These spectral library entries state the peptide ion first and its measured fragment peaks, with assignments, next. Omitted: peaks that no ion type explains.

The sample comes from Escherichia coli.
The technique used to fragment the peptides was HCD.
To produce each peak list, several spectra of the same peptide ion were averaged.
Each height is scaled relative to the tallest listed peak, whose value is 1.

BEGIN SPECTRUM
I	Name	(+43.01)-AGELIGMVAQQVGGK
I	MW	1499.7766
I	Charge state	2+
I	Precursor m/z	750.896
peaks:
#1 (129.103, 0.182) [y1-H2O]
#2 (147.113, 0.079) [y1]
#3 (172.072, 0.111) [b2]
#4 (187.072, 0.194) [int GE]
#5 (199.181, 0.100) [int LI-CO]
#6 (204.135, 0.075) [y2]
#7 (227.176, 0.052) [int LI]
#8 (261.157, 0.229) [y3]
#9 (273.120, 0.078) [a3]
#10 (300.156, 0.135) [int GEL]
#11 (301.116, 1.000) [b3]
#12 (360.228, 0.128) [y4]
#13 (386.205, 0.074) [a4]
#14 (414.200, 0.602) [b4]
#15 (471.259, 0.054) [y5-NH3]
#16 (488.286, 0.086) [y5]
#17 (527.286, 0.113) [b5]
#18 (584.306, 0.235) [b6]
#19 (599.318, 0.064) [y6-NH3]
#20 (616.346, 0.090) [y6]
#21 (687.381, 0.267) [y7]
#22 (786.450, 0.184) [y8]
#23 (917.490, 0.110) [y9]
#24 (974.512, 0.720) [y10]
#25 (1087.597, 0.222) [y11]
END SPECTRUM
Assignment confidence: high, 99%

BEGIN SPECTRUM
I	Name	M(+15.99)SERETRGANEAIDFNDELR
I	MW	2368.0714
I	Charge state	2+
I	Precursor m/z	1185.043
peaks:
#1 (101.071, 0.070) [int GA-CO]
#2 (129.066, 0.094) [int GA]
#3 (175.118, 0.176) [y1]
#4 (216.097, 0.062) [int NE-CO]
#5 (226.081, 0.143) [int NE-H2O]
#6 (243.108, 0.175) [int GAN]
#7 (244.092, 0.354) [int NE]
#8 (288.202, 0.144) [y2]
#9 (372.150, 0.141) [int GANE]
#10 (417.245, 0.145) [y3]
#11 (532.271, 0.069) [y4]
#12 (646.314, 0.161) [y5]
#13 (793.381, 0.404) [y6]
#14 (908.407, 1.000) [y7]
#15 (1021.492, 0.689) [y8]
#16 (1092.530, 0.473) [y9]
#17 (1221.570, 0.084) [y10]
END SPECTRUM
Assignment confidence: high, 99%

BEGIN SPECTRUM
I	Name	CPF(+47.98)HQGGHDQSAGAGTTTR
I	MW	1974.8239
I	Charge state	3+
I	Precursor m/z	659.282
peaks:
#1 (175.119, 0.304) [y1]
#2 (276.167, 1.000) [y2]
#3 (527.573, 0.091) [y16+++]
#4 (535.284, 0.207) [y5]
#5 (606.316, 0.146) [y6]
#6 (663.342, 0.655) [y7]
#7 (713.823, 0.208) [y15-NH3++]
#8 (734.378, 0.365) [y8]
#9 (790.859, 0.195) [y16++]
#10 (821.412, 0.365) [y9]
#11 (932.435, 0.083) [y10-NH3]
#12 (949.469, 0.053) [y10]
#13 (1064.488, 0.098) [y11]
END SPECTRUM
Assignment confidence: high, 99%

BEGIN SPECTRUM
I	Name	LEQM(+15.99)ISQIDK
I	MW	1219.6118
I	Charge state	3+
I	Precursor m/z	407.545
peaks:
#1 (101.071, 0.296) [immonium Q]
#2 (102.055, 0.231) [immonium E]
#3 (104.052, 0.190) [immonium M]
#4 (129.102, 0.865) [y1-H2O]
#5 (130.086, 0.423) [y1-NH3]
#6 (147.113, 1.000) [y1]
#7 (215.139, 0.682) [a2]
#8 (243.134, 0.291) [b2]
#9 (262.139, 0.373) [y2]
#10 (375.222, 0.242) [y3]
#11 (590.312, 0.581) [y5]
#12 (703.398, 0.301) [y6]
#13 (786.427, 0.183) [y7-CH4SO]
END SPECTRUM
Assignment confidence: high, 99%

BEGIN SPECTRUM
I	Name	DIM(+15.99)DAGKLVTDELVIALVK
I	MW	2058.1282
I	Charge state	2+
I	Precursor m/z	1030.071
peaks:
#1 (129.102, 0.090) [y1-H2O]
#2 (130.087, 0.049) [y1-NH3]
#3 (147.113, 0.147) [y1]
#4 (189.087, 0.055) [int TD-CO]
#5 (201.123, 0.150) [a2]
#6 (217.082, 0.161) [int TD]
#7 (246.181, 0.102) [y2]
#8 (314.208, 0.066) [int LVT]
#9 (346.125, 0.126) [int TDE]
#10 (358.161, 0.046) [int DEL]
#11 (359.265, 0.086) [y3]
#12 (430.303, 0.187) [y4]
#13 (459.208, 0.123) [int TDEL]
#14 (543.387, 0.219) [y5]
#15 (591.362, 0.066) [y11-H2O++]
#16 (642.455, 0.256) [y6]
#17 (647.902, 0.082) [y12-H2O++]
#18 (755.540, 0.186) [y7]
#19 (884.583, 0.179) [y8]
#20 (999.609, 0.220) [y9]
#21 (1100.656, 1.000) [y10]
#22 (1199.727, 0.055) [y11]
#23 (1312.807, 0.043) [y12]
END SPECTRUM
Assignment confidence: high, 99%